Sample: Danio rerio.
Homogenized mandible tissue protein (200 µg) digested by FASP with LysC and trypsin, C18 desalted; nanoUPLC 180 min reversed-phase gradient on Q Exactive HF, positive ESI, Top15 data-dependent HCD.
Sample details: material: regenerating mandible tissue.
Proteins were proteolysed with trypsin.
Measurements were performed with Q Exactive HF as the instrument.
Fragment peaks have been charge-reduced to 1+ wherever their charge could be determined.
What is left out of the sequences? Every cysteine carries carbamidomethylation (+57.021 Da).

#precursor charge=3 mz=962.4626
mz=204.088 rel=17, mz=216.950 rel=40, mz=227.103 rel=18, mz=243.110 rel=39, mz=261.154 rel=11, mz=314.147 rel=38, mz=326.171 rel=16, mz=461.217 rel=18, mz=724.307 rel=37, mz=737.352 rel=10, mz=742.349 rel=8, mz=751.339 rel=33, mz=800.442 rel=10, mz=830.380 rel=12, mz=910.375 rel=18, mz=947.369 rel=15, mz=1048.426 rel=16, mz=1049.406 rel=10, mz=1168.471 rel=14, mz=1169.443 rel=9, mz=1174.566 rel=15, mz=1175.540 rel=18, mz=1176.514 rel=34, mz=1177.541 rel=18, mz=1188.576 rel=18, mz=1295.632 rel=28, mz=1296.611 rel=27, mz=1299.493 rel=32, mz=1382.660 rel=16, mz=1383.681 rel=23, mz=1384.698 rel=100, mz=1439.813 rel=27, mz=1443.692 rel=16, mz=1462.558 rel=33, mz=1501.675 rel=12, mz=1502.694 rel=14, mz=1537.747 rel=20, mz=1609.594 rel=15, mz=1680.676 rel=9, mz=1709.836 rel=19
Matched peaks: 261.154 [y2 +NK], 800.442 [y7], 1188.576 [y11], 1384.698 [y13 +PV], 1709.836 [y16 +PEV], 947.369 [b9], 1048.426 [b10 +T], 1176.514 [b11 +K], 1501.675 [b14 +PEV], 751.339 [b14++], 742.349 [b14-H2O++], 326.171 [PEV internal]
Likeliest peptide: ERDGASDSETKPEVPVSADDTPEVLNK [0.90]
Mods: none
Calculated monoisotopic mass: 2884.3574 Da
Mass error: +3.0 ppm
Bonds covered: 7 of 26
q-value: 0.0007
Protein match: Phosphatidate cytidylyltransferase (cds2, Q7SXP9)
Residues: 30-56
Observed mass: 2884.366 Da